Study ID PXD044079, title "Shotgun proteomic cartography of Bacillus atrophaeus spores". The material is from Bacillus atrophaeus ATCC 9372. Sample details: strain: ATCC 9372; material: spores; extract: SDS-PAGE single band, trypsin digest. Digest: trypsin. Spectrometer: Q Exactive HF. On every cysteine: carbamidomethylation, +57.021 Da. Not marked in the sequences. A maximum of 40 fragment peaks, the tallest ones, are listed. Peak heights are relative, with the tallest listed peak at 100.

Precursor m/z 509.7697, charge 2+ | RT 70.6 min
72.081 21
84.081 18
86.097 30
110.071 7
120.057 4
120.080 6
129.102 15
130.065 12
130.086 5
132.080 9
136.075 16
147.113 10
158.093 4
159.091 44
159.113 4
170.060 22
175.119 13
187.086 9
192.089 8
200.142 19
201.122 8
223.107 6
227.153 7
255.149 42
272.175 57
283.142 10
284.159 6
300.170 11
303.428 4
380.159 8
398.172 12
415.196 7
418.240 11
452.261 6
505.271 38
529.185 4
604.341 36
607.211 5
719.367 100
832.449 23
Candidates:
1. WLDVSATAR | secure, 99%
Molecular formula: C45H71N13O14 | Cleavages seen: 6 of 8 | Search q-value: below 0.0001 | Protein: Cysteine desulfurase (BATR1942_14260, A0ABM5M154) | Protein's organism: Bacillus atrophaeus | Observed mass: 1017.525 Da
Interpreted peaks: imm. V at 72.081; imm. L/I at 86.097; y1-NH3 at 158.093; imm. W at 159.091; y1 at 175.119; a2 at 272.175; b2 at 300.170; b3 at 415.196; y4 at 418.240; y5 at 505.271; y6 at 604.341; y7 at 719.367; y8 at 832.449